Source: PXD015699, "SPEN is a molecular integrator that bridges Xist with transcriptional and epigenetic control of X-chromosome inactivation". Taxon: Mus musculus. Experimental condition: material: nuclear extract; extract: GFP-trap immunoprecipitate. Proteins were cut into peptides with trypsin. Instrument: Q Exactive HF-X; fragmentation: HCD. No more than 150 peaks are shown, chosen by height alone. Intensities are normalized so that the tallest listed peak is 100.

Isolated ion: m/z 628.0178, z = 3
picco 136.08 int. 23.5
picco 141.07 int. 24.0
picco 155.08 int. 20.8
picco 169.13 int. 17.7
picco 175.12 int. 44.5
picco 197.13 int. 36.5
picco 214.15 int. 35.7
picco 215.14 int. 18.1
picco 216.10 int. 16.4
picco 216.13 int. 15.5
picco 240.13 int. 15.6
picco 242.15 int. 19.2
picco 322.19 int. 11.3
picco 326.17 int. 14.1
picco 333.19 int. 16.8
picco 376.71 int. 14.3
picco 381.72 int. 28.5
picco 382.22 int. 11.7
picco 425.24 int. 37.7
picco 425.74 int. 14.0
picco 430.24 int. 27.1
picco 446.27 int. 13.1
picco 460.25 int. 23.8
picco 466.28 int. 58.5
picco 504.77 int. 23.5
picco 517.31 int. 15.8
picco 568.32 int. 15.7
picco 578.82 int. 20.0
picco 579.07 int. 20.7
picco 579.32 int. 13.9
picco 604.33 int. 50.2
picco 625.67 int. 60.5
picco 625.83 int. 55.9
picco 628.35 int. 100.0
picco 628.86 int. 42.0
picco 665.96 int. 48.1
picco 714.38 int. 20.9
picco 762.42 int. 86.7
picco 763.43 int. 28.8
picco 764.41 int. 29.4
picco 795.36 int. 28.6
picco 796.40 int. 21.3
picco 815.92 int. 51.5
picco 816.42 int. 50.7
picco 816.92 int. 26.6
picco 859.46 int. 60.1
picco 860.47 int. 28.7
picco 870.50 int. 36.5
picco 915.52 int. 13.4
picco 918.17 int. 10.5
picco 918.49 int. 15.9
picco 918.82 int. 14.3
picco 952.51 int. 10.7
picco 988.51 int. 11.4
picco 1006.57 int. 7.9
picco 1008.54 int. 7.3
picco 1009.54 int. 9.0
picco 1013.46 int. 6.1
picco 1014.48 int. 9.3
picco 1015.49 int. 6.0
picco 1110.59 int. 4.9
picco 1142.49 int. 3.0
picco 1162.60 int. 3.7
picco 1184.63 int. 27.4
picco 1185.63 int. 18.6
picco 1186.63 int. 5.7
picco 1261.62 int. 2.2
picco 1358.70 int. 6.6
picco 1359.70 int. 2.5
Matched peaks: y1 (175.12) | y3 (333.19) | y4 (446.27) | y5 (517.31) | y9 (859.46) | y9^2 (430.24) | y10 (988.51) | y12 (1184.63) | y15^2 (764.41) | b2 (242.15) | b4-NH3 (425.24) | a2 (214.15) | internal-PVE (326.17) | y9 isotope (860.47) | y12 isotope (1185.63) | y12 2nd isotope (1186.63)
Proposed peptides:
  QLLSQKPVEPSASAIASR 99%
Elemental formula: C81H140N24O27
Monoisotopic mass: 1881.0320 Da
Precursor error: -0.2 ppm
Cleavages seen: 9 of 17
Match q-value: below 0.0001
Protein: Transcriptional-regulating factor 1 (Trerf1, Q8BXJ2)
Position in protein: 183-200
Precursor neutral mass: 1881.032 Da
Residues whose order the peaks leave open: Q1-L2, S4-K6, P7-V8, P10-S13, A16-S17